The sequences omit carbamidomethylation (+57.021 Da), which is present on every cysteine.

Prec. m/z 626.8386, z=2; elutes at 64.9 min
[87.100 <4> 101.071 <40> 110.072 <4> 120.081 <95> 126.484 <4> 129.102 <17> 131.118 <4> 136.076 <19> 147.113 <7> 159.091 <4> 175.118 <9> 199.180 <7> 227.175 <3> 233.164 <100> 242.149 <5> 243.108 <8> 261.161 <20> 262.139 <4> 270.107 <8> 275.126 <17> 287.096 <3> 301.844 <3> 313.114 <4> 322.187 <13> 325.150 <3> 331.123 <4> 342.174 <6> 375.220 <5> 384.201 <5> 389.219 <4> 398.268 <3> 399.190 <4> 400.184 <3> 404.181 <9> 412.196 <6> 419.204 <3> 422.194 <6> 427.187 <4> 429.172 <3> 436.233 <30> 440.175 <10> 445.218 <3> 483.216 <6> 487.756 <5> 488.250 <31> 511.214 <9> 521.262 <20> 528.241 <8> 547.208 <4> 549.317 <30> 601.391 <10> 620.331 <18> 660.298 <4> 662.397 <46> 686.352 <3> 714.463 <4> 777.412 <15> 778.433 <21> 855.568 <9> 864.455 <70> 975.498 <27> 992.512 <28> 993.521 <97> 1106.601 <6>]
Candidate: FLQSDLINFR, probability 99%
Chemical formula: C58H89N15O16
Intensity explained: 60%
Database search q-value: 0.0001
Measured neutral mass: 1251.663 Da
Order not shown by the fragments: F1-L2
Peak labels: y1 = 175.12; y2 = 322.19; y3 = 436.23; y4 = 549.32; y5 = 662.40; y6 = 777.41; y7 = 864.46; y8 = 992.51; b2 = 261.16; b3 = 389.22; y3-17 = 419.20; y8-17 = 975.50; y8-18^2+ = 487.76; y8-17^2+ = 488.25; b6-18 = 686.35; a2 = 233.16; int. LI-28 = 199.18; int. LI = 227.18; int. LQ = 242.15; int. QSD-18 = 313.11; int. QSD = 331.12; immonium Q = 101.07; immonium F = 120.08

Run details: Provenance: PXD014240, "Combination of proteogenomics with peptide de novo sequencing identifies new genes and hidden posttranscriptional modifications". Organism: Sordaria macrospora. Sample details: strain: R19027 (wild type); genotype: wild type; genome: PRJNA391581; material: mycelium; time: 7 days; medium: BMM liquid medium; method: trypsin digestion, pH 8. The proteins had been digested by trypsin.